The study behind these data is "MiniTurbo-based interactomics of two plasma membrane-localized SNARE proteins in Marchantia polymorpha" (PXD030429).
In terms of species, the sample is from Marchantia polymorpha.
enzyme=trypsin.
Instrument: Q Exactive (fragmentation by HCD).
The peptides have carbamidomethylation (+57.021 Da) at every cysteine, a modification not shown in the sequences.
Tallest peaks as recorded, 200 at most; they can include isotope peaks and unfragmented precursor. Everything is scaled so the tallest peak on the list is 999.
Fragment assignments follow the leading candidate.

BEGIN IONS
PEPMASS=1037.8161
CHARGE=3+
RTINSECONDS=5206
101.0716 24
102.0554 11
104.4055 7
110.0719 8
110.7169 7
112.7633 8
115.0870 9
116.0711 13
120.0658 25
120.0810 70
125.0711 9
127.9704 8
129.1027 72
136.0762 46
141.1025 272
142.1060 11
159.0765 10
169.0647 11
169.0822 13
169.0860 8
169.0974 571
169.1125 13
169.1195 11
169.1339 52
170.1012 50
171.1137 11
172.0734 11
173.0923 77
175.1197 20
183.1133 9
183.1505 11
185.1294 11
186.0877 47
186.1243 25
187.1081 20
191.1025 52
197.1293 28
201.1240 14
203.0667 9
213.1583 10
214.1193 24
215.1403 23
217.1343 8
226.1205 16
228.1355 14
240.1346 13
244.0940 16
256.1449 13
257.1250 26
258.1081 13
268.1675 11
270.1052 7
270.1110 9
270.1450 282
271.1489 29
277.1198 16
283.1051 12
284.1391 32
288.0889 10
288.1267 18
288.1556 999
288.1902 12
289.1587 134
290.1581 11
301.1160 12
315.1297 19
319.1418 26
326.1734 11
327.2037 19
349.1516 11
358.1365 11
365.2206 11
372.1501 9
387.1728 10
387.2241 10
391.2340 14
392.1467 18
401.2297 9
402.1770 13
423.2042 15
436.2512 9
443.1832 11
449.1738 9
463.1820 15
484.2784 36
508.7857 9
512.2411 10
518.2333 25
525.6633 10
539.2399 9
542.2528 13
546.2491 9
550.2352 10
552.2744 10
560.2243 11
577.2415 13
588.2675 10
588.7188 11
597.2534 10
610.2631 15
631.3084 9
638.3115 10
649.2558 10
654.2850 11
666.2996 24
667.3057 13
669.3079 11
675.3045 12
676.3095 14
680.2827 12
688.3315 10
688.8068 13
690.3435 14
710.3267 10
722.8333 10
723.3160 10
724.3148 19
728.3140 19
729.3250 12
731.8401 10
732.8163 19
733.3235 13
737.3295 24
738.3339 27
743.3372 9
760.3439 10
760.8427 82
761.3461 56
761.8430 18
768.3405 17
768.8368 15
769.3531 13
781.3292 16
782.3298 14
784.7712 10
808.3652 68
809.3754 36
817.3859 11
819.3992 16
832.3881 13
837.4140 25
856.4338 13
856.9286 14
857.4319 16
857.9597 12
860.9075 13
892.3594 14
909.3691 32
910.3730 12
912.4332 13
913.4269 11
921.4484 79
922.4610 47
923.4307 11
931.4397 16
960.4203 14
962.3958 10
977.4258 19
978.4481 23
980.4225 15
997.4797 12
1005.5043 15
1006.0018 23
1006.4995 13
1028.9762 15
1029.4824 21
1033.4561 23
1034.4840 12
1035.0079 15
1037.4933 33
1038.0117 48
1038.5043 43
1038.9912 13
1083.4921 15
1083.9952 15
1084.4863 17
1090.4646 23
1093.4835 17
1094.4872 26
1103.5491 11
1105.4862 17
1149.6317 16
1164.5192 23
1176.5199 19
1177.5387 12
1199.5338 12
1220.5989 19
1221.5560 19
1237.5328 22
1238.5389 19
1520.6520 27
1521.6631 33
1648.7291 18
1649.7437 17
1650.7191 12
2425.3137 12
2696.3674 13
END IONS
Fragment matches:
  120.0658 y1
  191.1025 y2
  288.1556 y3
  387.2241 y4
  484.2784 y5
  423.2042 b3
  666.2996 b5
  737.3295 b6
  808.3652 b7
  921.4484 b8
  1093.4835 b10
  1164.5192 b11
  675.3045 b13²⁺
  732.8163 b14²⁺
  768.3405 b15²⁺
  1648.7291 b16
  1083.4921 b21²⁺
  1221.5560 b23²⁺
  102.0554 y1-H2O
  173.0923 y2-H2O
  270.1450 y3-H2O
  649.2558 b5-NH3
  724.3148 b14-NH3²⁺
  141.1025 int. AP-CO
  169.0974 int. AP
  169.1339 int. PV-CO
  171.1137 int. LG
  172.0734 int. GN
  185.1294 int. AL
  186.0877 int. AN
  197.1293 int. PV
  244.0940 int. NE
  257.1250 int. ANA
  258.1081 int. ADA
  268.1675 int. APV
  277.1198 int. FE
  301.1160 int. DAN
  315.1297 int. NEA
  319.1418 int. GNF
  358.1365 int. GDAN
  365.2206 int. APVP
  372.1501 int. DANA
  392.1467 int. FED
  463.1820 int. FEDA
  101.0716 immonium Q
  120.0810 immonium F
  136.0762 immonium Y
  142.1060 int. AP-CO M+1
  271.1489 y3-H2O M+1
  289.1587 y3 M+1
  667.3057 b5 M+1
  733.3235 b14²⁺ M+1
  768.8368 b15²⁺ M+1
  809.3754 b7 M+1
  1083.9952 b21²⁺ M+1
  1649.7437 b16 M+1
Best match: KYMNEAALGDANADAIAQGNFFEDAPVPAT [99%]
Mods: none | Formula: C136H203N35O47S | Precursor mass error: -0.9 ppm | Bond coverage: 18 of 29 | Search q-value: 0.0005 | From protein: Ribulose bisphosphate carboxylase/oxygenase activase, chloroplastic (Mp_3g03990, A0AAF6AX84) | Observed mass: 3110.426 Da | Cleavage: one end was not made by the enzyme